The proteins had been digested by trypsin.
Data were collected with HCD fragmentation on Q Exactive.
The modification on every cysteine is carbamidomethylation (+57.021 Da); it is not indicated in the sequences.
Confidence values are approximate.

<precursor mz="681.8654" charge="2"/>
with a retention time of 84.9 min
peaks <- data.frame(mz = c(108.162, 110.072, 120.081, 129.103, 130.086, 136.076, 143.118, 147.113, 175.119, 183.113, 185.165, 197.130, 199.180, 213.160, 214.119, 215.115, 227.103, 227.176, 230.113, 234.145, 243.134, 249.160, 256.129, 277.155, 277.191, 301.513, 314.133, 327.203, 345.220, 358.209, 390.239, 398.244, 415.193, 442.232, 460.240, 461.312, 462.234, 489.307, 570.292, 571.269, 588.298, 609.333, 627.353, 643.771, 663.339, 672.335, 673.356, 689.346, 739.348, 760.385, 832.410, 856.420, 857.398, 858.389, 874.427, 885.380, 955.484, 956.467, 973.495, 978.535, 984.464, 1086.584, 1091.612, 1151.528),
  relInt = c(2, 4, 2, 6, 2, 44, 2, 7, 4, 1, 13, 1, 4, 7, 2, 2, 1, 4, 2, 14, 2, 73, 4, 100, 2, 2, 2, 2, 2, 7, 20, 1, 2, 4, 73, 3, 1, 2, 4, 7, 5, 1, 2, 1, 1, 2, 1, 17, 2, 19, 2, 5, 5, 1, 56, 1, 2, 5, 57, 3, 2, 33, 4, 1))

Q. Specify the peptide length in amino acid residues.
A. Length: 12 residues.

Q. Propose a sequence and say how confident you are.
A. YLIVNATQPESK
Probability: 99%

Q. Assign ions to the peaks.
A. 129.103 = y1-H2O+, 130.086 = y1-NH3+, 136.076 = immonium Y, 147.113 = y1+, 185.165 = int(IV-CO), 199.180 = int(LI-CO), 213.160 = int(IV), 214.119 = int(VN), 227.103 = int(PE), 227.176 = int(LI), 230.113 = int(TQ), 234.145 = y2+, 249.160 = a2+, 277.155 = b2+, 314.133 = int(PES), 327.203 = int(IVN), 390.239 = b3+, 415.193 = int(NATQ), 442.232 = y4-H2O+, 460.240 = y4+, 461.312 = a4+, 489.307 = b4+, 570.292 = y5-H2O+, 571.269 = y5-NH3+, 588.298 = y5+, 673.356 = prec-NH3++, 689.346 = y6+, 760.385 = y7+, 856.420 = y8-H2O+, 857.398 = y8-NH3+, 874.427 = y8+, 955.484 = y9-H2O+, 956.467 = y9-NH3+, 973.495 = y9+, 1086.584 = y10+